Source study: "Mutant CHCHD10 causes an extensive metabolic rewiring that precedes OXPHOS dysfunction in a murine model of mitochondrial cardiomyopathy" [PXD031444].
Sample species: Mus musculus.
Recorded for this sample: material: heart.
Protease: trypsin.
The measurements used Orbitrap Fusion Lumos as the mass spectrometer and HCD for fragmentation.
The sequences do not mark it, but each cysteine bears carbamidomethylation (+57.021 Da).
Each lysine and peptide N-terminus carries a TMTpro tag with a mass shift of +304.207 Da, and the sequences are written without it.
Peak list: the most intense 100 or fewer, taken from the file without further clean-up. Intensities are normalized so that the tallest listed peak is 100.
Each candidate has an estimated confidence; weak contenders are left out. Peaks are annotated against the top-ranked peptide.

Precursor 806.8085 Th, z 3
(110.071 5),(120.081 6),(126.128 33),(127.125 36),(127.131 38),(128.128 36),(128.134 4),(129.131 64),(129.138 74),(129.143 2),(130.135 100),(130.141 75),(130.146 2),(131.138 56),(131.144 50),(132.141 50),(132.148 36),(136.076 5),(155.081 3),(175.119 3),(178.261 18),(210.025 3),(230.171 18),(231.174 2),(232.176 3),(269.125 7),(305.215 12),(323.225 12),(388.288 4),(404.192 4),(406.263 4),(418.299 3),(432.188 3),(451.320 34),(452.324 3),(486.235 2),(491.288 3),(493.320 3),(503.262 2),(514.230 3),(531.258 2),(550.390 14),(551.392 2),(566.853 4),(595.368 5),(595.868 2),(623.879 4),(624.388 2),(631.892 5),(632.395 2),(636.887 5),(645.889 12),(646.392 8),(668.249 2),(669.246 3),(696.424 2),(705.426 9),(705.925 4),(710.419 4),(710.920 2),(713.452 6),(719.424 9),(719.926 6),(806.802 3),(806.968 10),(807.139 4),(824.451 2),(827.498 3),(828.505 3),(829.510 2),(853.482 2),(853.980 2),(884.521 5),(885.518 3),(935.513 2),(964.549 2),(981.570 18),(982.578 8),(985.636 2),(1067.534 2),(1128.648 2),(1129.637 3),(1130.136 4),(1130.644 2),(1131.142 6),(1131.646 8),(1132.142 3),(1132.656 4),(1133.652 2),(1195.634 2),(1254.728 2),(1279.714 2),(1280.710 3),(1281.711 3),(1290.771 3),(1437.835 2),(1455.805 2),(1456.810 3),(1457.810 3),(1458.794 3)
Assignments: [(451.32, "y1"), (550.39, "y2"), (713.45, "y3"), (827.50, "y4"), (884.52, "y5"), (981.57, "y6"), (491.29, "y6++"), (1128.65, "y7"), (406.26, "b1"), (985.64, "b3"), (493.32, "b3++"), (566.85, "b4++"), (595.37, "b5++"), (1290.77, "b6"), (645.89, "b6++"), (1437.84, "b7"), (719.42, "b7++"), (853.48, "b10++"), (696.42, "y3-NH3"), (964.55, "y6-NH3"), (636.89, "b6-H2O++"), (710.42, "b7-H2O++"), (806.80, "prec+++"), (155.08, "int. PG"), (269.13, "int. PGN"), (432.19, "int. PGNY"), (531.26, "int. PGNYV"), (120.08, "imm. F"), (136.08, "imm. Y"), (305.22, "whole tag"), (126.13, "reporter"), (127.13, "reporter"), (127.13, "reporter"), (128.13, "reporter"), (128.13, "reporter"), (129.13, "reporter"), (129.14, "reporter"), (129.14, "reporter"), (130.14, "reporter"), (130.14, "reporter"), (130.15, "reporter"), (131.14, "reporter"), (131.14, "reporter"), (132.14, "reporter"), (132.15, "reporter"), (452.32, "y1 iso1"), (551.39, "y2 iso1"), (595.87, "b5++ iso1"), (646.39, "b6++ iso1"), (710.92, "b7-H2O++ iso1"), (719.93, "b7++ iso1"), (807.14, "prec+++ iso1"), (828.51, "y4 iso1"), (829.51, "y4 iso2"), (853.98, "b10++ iso1"), (885.52, "y5 iso1"), (982.58, "y6 iso1")]
Possible identities:
#1 TKFFGTFPGNYVK | 99%
Formula: C98[13C]21H179N19[15N]6O27; Mass error: +4.5 ppm; Share of listed intensity explained: 83%; Bonds covered: 11 of 12; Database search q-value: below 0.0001; Precursor neutral mass: 2417.404 Da; Stretches of unproven order: K2-F3